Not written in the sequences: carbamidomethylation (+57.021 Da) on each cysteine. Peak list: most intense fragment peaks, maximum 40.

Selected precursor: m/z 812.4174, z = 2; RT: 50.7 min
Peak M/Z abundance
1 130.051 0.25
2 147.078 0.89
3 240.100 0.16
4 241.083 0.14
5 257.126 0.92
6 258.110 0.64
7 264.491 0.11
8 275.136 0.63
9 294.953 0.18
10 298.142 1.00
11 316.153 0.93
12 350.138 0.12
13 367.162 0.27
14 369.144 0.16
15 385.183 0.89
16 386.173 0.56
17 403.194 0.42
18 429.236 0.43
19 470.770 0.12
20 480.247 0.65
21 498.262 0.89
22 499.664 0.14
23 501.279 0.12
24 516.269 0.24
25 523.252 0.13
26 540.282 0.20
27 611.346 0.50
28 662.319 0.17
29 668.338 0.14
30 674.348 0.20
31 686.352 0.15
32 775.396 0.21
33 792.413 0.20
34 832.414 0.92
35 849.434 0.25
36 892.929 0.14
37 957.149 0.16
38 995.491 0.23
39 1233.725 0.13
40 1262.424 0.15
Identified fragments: 130.051 -> y_1-NH3, 147.078 -> y_1, 257.126 -> y_2-H2O, 258.110 -> y_2-NH3, 275.136 -> y_2, 298.142 -> b_3-H2O, 316.153 -> b_3, 385.183 -> y_3-H2O, 386.173 -> y_3-NH3, 403.194 -> y_3, 429.236 -> b_4, 498.262 -> b_5-H2O, 516.269 -> b_5, 611.346 -> b_6-H2O, 674.348 -> y_6, 775.396 -> y_7, 792.413 -> b_7, 832.414 -> y_8, 849.434 -> b_8, 995.491 -> y_9
Peptide matches: {"DSILSLYGTGTIQQQ": 0.99}
Modifications: none
Molecular formula: C70H114N18O26
Calculated mass: 1622.8152 Da
Protein: Stromal membrane-associated protein 1 (SMAP1, Q8IYB5)
Residues the ladder does not order: D1-I3, G10-I12

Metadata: The sample originates from Homo sapiens. Tandem mass spectra were obtained by HCD.